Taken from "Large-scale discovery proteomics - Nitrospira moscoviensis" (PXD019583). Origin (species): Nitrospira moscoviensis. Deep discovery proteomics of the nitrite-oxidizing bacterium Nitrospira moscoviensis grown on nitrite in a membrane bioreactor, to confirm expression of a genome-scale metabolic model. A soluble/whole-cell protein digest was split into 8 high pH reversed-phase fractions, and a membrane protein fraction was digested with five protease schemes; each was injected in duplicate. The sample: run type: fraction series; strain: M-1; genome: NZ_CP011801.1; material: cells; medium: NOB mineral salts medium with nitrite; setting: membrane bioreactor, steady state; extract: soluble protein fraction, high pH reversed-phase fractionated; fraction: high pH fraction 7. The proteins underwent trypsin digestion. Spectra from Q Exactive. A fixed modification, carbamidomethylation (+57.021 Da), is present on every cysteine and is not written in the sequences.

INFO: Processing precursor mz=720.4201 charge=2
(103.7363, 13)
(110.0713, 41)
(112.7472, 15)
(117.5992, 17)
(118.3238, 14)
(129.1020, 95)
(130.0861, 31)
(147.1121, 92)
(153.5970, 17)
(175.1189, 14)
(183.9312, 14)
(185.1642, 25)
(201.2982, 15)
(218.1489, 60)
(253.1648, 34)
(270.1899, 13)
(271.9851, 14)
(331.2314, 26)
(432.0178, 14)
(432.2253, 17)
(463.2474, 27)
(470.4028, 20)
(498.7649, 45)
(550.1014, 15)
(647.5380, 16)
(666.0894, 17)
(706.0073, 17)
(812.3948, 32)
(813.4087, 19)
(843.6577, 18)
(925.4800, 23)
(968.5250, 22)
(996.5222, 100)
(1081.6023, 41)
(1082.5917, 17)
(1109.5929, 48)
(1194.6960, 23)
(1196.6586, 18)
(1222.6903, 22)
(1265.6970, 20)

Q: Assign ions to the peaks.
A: 147.1121 = y1, 218.1489 = y2, 331.2314 = y3, 270.1899 = b2, 812.3948 = b8, 925.4800 = b9, 463.2474 = b9(2+), 996.5222 = b10, 498.7649 = b10(2+), 1109.5929 = b11, 1222.6903 = b12, 129.1020 = y1-18, 130.0861 = y1-17, 253.1648 = b2-17, 968.5250 = a10, 1194.6960 = a12

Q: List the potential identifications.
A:
- IRPGEAGMLAILAK: 99%

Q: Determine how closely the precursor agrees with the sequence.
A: The theoretical m/z is 720.4238, which gives an error of -5.1 ppm.

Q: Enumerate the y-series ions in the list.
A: y1, y2 and y3.